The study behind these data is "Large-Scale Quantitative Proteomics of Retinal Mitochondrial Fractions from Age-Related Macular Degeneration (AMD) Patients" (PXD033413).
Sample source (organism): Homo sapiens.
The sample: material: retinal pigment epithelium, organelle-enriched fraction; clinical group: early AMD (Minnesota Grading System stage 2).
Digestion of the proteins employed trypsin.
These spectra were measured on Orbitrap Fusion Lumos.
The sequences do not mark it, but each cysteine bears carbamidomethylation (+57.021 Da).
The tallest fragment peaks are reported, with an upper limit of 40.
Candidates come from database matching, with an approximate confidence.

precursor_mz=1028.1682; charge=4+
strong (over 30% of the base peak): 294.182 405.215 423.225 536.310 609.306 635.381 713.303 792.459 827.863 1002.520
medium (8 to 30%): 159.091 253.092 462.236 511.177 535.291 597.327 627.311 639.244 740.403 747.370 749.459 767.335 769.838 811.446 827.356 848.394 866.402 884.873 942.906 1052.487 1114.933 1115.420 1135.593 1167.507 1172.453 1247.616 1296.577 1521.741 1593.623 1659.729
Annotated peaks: y4 at 536.31; y2 at 294.18; y3 at 423.23; y5 at 635.38; y3-H2O at 405.22; b11²⁺ at 713.30; y6 at 792.46; b13²⁺ iso1 at 827.86; b5 at 639.24; b12²⁺ at 769.84; y9 at 1135.59; b4 at 511.18; b7 at 866.40; b2 at 253.09; b8 at 1052.49; b13²⁺ at 827.36; y10-NH3 at 1247.62; b7-H2O at 848.39; b18²⁺ at 1114.93; b14²⁺ at 884.87; y12²⁺ at 747.37; b6 at 767.34; imm(W) at 159.09; b9 at 1167.51
Matches:
  HDEEQKVWDEEIDDDDDDNCNNDEDEVR[Deamidated]VIEFK - 90%
Chemical formula: C168H245N45O74S
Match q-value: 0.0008
Precursor neutral mass: 4108.644 Da